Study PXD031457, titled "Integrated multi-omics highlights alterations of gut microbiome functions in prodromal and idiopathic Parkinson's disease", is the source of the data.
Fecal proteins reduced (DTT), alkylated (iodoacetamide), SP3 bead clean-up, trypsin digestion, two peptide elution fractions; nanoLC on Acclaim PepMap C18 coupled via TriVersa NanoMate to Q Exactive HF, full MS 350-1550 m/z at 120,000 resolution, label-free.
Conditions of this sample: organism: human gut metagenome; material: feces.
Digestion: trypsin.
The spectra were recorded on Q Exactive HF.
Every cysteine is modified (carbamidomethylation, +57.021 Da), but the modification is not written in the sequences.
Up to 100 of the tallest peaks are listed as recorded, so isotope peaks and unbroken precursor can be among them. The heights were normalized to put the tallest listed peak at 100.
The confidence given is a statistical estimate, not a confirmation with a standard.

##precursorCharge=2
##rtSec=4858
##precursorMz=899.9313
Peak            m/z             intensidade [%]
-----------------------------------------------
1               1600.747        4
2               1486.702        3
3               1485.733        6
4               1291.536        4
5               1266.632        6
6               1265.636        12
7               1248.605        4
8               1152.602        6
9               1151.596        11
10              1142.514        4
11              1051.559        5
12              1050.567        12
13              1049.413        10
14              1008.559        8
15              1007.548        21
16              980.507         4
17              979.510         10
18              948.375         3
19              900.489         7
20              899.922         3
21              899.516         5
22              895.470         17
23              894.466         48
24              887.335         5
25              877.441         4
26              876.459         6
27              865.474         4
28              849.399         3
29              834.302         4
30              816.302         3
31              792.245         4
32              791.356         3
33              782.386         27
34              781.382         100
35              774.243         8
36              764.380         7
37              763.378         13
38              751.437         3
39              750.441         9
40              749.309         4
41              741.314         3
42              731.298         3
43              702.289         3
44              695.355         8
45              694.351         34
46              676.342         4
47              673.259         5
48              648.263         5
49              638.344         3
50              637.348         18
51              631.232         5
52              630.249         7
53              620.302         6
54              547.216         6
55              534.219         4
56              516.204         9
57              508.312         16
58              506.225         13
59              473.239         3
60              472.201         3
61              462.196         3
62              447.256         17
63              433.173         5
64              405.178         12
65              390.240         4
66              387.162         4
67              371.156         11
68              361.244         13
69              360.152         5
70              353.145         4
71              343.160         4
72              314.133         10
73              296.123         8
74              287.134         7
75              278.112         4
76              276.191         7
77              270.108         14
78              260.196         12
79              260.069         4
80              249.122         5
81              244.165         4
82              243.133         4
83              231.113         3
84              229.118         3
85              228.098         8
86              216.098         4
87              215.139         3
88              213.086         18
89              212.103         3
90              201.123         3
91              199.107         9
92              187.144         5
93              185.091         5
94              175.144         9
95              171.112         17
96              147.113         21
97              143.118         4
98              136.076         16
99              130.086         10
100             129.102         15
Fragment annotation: 147.11 y1+, 260.20 y2+, 361.24 y3+, 508.31 y4+, 637.35 y5+, 750.44 y6+, 865.47 y7+, 979.51 y8+, 1151.60 y10+, 1265.64 y11+, 1485.73 y13+, 1600.75 y14+, 849.40 y15++, 199.11 b2+, 314.13 b3+, 371.16 b4+, 534.22 b5+, 648.26 b6+, 749.31 b7+, 1049.41 b10+, 1291.54 b12+, 129.10 y1-H2O+, 130.09 y1-NH3+, 1248.61 y11-NH3+, 296.12 b3-H2O+, 353.15 b4-H2O+, 516.20 b5-H2O+, 630.25 b6-H2O+, 631.23 b6-NH3+, 731.30 b7-H2O+, 171.11 a2+, 343.16 a4+, 506.23 a5+, 899.92 precursor++, 270.11 internal PDG, 287.13 internal NTA, 433.17 internal PDGY, 472.20 internal NDIE, 547.22 internal PDGYN, 136.08 imm. Y, 980.51 y8+ 13C, 1152.60 y10+ 13C, 1266.63 y11+ 13C
Likeliest peptide: TPDGYNTANDIEFTIK (prob. 0.99)
Cleavages seen: 15 of 15 | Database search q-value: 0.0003 | Residues the ladder does not order: none